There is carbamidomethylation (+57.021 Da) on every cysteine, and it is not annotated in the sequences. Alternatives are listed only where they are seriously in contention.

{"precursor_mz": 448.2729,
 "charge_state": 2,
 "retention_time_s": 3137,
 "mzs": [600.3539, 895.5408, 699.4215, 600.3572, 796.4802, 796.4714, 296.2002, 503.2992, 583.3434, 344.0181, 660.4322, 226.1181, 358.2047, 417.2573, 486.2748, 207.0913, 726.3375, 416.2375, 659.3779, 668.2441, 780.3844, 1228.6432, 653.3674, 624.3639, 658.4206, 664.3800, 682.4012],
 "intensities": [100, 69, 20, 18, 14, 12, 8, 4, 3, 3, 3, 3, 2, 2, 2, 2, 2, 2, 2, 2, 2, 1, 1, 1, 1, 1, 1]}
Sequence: VPVPQVTR (confident, 99%)
Modifications: none
Chemical formula: C40H70N12O11
Error: +2.8 ppm
Explained intensity: 76%
Bonds covered: 4 of 7
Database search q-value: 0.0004
Species: Xenopus laevis
Assigned peaks: 503.2992 y4, 600.3539 y5, 699.4215 y6, 796.4714 y7, 296.2002 b3, 486.2748 y4-NH3, 682.4012 y6-NH3, 895.5408 precursor

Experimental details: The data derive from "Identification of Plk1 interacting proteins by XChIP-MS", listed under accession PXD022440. Origin (species): Xenopus laevis. Recorded for this sample: material: chromatin immunoprecipitate from sperm nuclei replicated in egg extract; extract: formaldehyde cross-linked chromatin immunoprecipitation, in-gel tryptic digest. The proteins had been digested by trypsin. The spectra were recorded on TripleTOF 4600.